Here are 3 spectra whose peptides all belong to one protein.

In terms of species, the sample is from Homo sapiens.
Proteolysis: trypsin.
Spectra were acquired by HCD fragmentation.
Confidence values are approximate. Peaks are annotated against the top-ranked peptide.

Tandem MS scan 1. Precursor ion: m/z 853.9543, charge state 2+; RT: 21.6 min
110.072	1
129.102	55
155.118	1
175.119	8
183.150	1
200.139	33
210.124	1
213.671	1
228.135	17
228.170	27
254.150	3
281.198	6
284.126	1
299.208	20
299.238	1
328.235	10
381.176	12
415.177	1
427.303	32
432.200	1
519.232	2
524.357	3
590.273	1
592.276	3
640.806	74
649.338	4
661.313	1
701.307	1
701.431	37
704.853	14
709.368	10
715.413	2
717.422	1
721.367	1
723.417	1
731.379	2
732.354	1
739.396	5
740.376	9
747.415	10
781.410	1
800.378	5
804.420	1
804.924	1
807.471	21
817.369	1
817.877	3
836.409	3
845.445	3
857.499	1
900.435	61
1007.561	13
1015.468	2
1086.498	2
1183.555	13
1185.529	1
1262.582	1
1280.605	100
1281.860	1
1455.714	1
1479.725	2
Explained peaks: y1 175.119, y3 432.200, y4 519.232, y5 590.273, y6 661.313, y7 732.354, y9 900.435, y10 1015.468, y11 1086.498, y12 1183.555, y12²⁺ 592.276, y13 1280.605, y13²⁺ 640.806, y14²⁺ 704.853, y15 1479.725, y15²⁺ 740.376, y16²⁺ 804.420, b2 228.170, b3 299.208, b4 427.303, b5 524.357, b8 807.471, y3-NH3 415.177, y13-H2O 1262.582, b3-H2O 281.198, p-NH3²⁺ 845.445, internal KA 200.139, internal PAD 284.126, internal KAK 328.235, internal PPAD 381.176, y16²⁺ iso1 804.924
Top hit: VKAKPPADPAAAASPC[Carbamidomethyl]R
Match confidence: near certain

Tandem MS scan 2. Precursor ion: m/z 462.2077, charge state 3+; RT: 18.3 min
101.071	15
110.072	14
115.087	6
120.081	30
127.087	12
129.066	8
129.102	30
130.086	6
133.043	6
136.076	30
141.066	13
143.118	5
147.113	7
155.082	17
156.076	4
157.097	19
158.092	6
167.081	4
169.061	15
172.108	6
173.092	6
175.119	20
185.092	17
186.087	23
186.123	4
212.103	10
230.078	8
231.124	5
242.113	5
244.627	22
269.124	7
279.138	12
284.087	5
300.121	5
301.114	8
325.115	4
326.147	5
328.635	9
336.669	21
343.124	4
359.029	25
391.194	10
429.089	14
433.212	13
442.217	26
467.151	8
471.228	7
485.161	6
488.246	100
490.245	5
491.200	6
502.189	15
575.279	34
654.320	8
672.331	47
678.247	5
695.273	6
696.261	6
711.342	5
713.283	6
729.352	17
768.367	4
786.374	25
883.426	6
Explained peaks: y1 175.119, y3 391.194, y4 488.246, y4²⁺ 244.627, y5 575.279, y6 672.331, y6²⁺ 336.669, y7 729.352, y8 786.374, y9 883.426, y9²⁺ 442.217, b2 186.087, b3 301.114, b6 502.189, b9 713.283, y5-H2O²⁺ 279.138, y6-H2O 654.320, y7-H2O 711.342, y8-H2O 768.367, y9-H2O²⁺ 433.212, b2-NH3 169.061, b3-NH3 284.087, b6-NH3 485.161, b9-H2O 695.273, b9-NH3 696.261, a2 158.092, internal GP-CO 127.087, internal GP 155.082, internal PS-CO 157.097, internal PS-H2O 167.081, internal PS 185.092, internal GGP 212.103, internal ND 230.078, internal GPS 242.113, internal GGPG 269.124
Top hit: ANDSGGPGGPSPSER
Match confidence: near certain

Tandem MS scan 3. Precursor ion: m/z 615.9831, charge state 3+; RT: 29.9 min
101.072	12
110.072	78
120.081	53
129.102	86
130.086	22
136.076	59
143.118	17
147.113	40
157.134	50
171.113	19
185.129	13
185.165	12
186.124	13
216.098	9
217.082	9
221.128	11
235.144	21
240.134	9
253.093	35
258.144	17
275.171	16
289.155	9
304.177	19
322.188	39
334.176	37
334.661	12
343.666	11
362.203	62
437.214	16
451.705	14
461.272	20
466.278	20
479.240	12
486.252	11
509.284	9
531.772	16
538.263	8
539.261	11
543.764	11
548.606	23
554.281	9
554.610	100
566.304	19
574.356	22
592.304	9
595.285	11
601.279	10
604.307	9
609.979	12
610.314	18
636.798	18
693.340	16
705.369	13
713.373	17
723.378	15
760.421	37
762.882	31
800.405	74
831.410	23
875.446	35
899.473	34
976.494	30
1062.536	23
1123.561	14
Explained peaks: y1 147.113, y2 275.171, y3 362.203, y4 461.272, y5 574.356, y7 760.421, y8 875.446, y9 976.494, y10 1123.561, y13²⁺ 705.369, y14²⁺ 762.882, y15²⁺ 831.410, y15³⁺ 554.610, y16³⁺ 592.304, b2 185.129, b3 322.188, b4 437.214, b5 538.263, b6 595.285, b7 723.378, b9²⁺ 486.252, b10²⁺ 543.764, b12²⁺ 636.798, b13²⁺ 693.340, y1-H2O 129.102, y1-NH3 130.086, y2-NH3 258.144, b3-H2O 304.177, a2 157.134, p-H2O³⁺ 609.979, internal GK 186.124, internal SQ 216.098, internal DT 217.082, internal HD 253.093, Q immonium 101.072, H immonium 110.072, F immonium 120.081, p-H2O³⁺ iso1 610.314
Top hit: ALHDTGKFTDGQ[Deamidated]LVSQK
Match confidence: near certain

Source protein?
Egl nine homolog 1 (EGLN1, Q9GZT9).

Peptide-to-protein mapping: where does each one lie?
ANDSGGPGGPSPSER (2-16), VKAKPPADPAAAASPCR (112-128), ALHDTGKFTDGQLVSQK (228-244).

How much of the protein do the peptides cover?
Together they cover 49 out of 426 residues (12%).